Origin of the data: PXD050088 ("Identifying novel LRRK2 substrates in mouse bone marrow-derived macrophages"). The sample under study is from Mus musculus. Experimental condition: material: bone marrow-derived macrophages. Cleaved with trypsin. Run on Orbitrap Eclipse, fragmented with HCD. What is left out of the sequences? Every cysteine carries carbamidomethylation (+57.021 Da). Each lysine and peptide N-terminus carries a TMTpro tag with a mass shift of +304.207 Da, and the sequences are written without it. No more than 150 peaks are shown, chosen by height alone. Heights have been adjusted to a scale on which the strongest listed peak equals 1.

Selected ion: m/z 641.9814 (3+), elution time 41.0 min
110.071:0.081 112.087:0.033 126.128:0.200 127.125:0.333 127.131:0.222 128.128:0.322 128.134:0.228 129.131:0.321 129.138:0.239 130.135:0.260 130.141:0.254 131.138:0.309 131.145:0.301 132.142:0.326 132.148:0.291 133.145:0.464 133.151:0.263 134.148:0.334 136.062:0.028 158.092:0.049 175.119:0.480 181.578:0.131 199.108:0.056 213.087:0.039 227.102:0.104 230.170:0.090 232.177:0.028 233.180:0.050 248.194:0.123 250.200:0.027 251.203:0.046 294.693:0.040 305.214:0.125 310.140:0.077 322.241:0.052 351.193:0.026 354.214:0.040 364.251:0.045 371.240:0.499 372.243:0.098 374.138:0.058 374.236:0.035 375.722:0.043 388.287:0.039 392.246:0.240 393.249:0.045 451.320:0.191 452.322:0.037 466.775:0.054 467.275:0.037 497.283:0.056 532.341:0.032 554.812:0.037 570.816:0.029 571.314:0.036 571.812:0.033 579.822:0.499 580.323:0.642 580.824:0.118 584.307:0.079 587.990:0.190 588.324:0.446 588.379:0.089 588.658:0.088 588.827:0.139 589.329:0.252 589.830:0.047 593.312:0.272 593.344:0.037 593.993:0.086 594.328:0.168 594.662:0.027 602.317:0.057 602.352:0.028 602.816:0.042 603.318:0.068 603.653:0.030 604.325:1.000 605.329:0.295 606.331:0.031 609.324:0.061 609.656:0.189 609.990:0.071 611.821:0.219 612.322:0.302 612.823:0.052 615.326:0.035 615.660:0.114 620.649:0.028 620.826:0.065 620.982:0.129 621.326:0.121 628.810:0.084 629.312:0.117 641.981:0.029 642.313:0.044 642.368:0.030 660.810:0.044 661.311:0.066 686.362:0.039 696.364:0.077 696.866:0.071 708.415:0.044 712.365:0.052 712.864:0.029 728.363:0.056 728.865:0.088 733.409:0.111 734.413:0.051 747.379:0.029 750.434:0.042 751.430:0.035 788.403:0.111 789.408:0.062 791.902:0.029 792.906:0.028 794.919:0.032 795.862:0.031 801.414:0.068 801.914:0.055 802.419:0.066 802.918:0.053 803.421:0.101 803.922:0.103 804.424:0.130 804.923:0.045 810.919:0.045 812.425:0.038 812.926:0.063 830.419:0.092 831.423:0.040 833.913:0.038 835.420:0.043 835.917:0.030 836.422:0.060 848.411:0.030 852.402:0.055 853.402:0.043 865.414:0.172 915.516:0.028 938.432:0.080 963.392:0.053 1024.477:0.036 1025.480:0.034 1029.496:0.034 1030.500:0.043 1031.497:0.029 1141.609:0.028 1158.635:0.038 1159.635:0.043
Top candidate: SPDPEM[+15.9949]VPRGS[+79.9663]PVR (0.99)
Elemental formula: C72[13C]7H132N21[15N]2O28PS; Calculated mass: 1922.9246 Da; Precursor error: -1.2 ppm; Matched intensity: 53%; Protein: Protein transport protein Sec16A (Sec16a, E9QAT4); Residues: 2043-2056
Assignments:
175.119 → y1
371.240 → y3
848.411 → y7
660.810 → y11++
392.246 → b1
604.325 → b3
830.419 → b5
158.092 → y1-NH3
354.214 → y3-NH3
497.283 → y5-H3PO4
750.434 → y7-H3PO4
375.722 → y7-H3PO4++
611.821 → y11-H3PO4++
628.810 → y11-CH4SO++
728.363 → b11-H3PO4++
364.251 → a1
609.324 → p-H3PO4+++
620.649 → p-CH4SO+++
641.981 → p+++
310.140 → int. PDP
374.138 → int. PEM[+15.9949]
112.087 → immonium R-NH3
305.214 → intact tag
126.128 → tag reporter
127.125 → tag reporter
127.131 → tag reporter
128.128 → tag reporter
128.134 → tag reporter
129.131 → tag reporter
129.138 → tag reporter
130.135 → tag reporter
130.141 → tag reporter
131.138 → tag reporter
131.145 → tag reporter
132.142 → tag reporter
132.148 → tag reporter
133.145 → tag reporter
133.151 → tag reporter
134.148 → tag reporter
372.243 → y3 13C
393.249 → b1 13C
605.329 → b3 13C
606.331 → b3 13C2
612.322 → y11-H3PO4++ 13C
612.823 → y11-H3PO4++ 13C2
629.312 → y11-CH4SO++ 13C
642.313 → p+++ 13C
661.311 → y11++ 13C
728.865 → b11-H3PO4++ 13C
831.423 → b5 13C